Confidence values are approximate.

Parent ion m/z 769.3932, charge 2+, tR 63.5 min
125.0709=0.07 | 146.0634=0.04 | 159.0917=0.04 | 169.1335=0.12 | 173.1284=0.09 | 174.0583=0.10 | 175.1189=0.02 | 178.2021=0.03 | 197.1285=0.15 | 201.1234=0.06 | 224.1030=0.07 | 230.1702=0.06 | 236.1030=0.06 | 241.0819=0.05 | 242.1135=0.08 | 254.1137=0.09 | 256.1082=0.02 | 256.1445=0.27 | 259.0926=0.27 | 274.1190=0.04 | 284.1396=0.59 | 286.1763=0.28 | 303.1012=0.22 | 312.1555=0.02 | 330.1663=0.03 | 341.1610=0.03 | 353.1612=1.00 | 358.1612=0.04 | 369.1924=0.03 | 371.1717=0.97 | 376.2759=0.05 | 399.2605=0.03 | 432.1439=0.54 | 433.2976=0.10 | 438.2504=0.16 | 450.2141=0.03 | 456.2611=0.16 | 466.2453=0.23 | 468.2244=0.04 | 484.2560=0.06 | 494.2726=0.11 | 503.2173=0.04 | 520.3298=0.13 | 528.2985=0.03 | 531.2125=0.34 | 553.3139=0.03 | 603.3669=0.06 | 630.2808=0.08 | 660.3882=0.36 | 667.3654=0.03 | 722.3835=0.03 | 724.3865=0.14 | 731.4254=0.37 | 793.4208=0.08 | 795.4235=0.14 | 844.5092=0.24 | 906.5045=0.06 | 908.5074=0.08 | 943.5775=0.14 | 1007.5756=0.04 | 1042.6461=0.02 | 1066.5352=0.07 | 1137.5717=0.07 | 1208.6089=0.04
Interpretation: [+42.0106]-MEEVVIAGM[+15.9949]SGK[+229.1629]
Est. probability: 99%
Could also be: none
Modifications: acetylation on the N-terminus, oxidation on M9 and a TMT 6/10/11-plex tag on K12
Precursor mass error: -0.8 ppm
Share of listed intensity explained: 37%
From protein: Fatty acid synthase (Fasn, P19096)
Residues the ladder does not order: none
Peak annotations: 146.0634 -> a1, 174.0583 -> b1, 230.1702 -> whole tag, 303.1012 -> b2, 358.1612 -> EEV internal, 376.2759 -> y1, 432.1439 -> b3, 433.2976 -> y2, 503.2173 -> a4, 520.3298 -> y3, 531.2125 -> b4, 603.3669 -> y4-CH4SO, 630.2808 -> b5, 660.3882 -> y5-CH4SO, 667.3654 -> y4, 724.3865 -> y5, 731.4254 -> y6-CH4SO, 795.4235 -> y6, 844.5092 -> y7-CH4SO, 908.5074 -> y7, 943.5775 -> y8-CH4SO, 1007.5756 -> y8, 1042.6461 -> y9-CH4SO

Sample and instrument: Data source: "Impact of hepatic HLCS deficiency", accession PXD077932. Taxonomy: Mus musculus. Recorded for this sample: run type: fraction series; material: liver; genotype: Hlcs floxed; time: 24 h fasted; tmt mix: eGFP-injected control and iCre-injected Hlcs liver knockout; fraction: 21. Cleavage enzyme: trypsin. The fragmentation method was HCD, and the measurements were made on Orbitrap Fusion Lumos.